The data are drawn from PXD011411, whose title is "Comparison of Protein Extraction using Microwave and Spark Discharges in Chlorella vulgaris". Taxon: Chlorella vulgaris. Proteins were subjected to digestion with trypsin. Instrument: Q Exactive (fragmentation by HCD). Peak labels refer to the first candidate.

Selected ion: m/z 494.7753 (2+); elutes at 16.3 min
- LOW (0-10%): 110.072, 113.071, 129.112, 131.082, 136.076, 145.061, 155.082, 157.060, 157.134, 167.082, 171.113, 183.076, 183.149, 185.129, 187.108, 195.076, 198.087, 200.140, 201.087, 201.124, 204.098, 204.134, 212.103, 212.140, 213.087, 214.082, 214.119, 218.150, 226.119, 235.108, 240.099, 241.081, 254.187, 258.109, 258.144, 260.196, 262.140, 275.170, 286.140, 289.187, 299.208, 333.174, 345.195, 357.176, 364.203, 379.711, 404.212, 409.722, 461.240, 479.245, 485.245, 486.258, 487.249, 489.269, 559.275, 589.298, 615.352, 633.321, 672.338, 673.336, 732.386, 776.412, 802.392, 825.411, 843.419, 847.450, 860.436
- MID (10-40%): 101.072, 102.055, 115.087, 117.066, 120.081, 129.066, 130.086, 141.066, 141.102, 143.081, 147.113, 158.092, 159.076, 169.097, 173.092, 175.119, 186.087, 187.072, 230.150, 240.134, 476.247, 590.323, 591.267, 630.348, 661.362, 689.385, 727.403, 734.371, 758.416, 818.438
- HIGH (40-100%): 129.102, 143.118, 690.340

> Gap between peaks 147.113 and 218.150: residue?
The distance between the peaks is 71.037, which fits the residue mass of alanine (A), 71.037.

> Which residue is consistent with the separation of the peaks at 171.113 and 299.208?
Gap: 128.095 | Match: lysine (K) | Residue mass: 128.095

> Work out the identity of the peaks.
147.113,y1 +K
218.150,y2 +A
275.170,y3 +G
476.247,y6 +GGS
591.267,y7 +D
690.340,y8 +V
818.438,y9 +K
409.722,y9++
171.113,b1 +[Carbamidomethyl]-L
299.208,b2 +K
129.102,y1-H2O
130.086,y1-NH3
200.140,y2-H2O
201.124,y2-NH3
258.144,y3-NH3
672.338,y8-H2O
825.411,b9-NH3
143.118,a1
486.258,parent-NH3++

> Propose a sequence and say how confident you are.
[Carbamidomethyl]-LKVDGGSGAK, probability 90%

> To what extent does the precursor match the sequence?
The m/z calculates to 494.7747, so the error is +1.2 ppm.

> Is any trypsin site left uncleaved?
1, namely after K2.